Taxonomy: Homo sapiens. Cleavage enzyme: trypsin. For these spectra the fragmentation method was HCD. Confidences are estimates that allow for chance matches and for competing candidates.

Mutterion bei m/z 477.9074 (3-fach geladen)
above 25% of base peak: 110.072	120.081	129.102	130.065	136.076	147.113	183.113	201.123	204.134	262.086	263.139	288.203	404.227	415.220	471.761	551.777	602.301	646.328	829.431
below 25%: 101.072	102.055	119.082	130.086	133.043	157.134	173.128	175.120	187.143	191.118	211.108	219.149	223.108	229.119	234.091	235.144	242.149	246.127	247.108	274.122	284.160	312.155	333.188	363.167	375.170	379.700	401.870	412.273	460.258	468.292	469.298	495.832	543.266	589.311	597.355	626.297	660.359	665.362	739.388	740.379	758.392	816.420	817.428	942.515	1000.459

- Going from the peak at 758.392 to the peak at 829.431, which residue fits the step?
  Gap of 71.039 observed, consistent with residue mass 71.037 for alanine (A).

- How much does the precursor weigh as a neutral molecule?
  The value is 1430.700 Da, the product of (m/z − 1.00728) and 3.

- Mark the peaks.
  147.113: y1 +K
204.134: y2 +G
758.392: y6
379.700: y6^2+
829.431: y7 +A
415.220: y7^2+
942.515: y8 +L
471.761: y8^2+
551.777: y9^2+ +C[+57.0215]
602.301: y10^2+ +T
401.870: y10^3+
229.119: b2 +EV
129.102: y1-H2O
130.086: y1-NH3
740.379: y6-H2O
543.266: y9-NH3^2+
211.108: b2-H2O
312.155: b3-H2O
102.055: a1
201.123: a2
375.170: int(TC[+57.0215]L)
133.043: C(cam) immonium

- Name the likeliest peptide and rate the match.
  * EVTC[+57.0215]LAWRPDGK, 0.99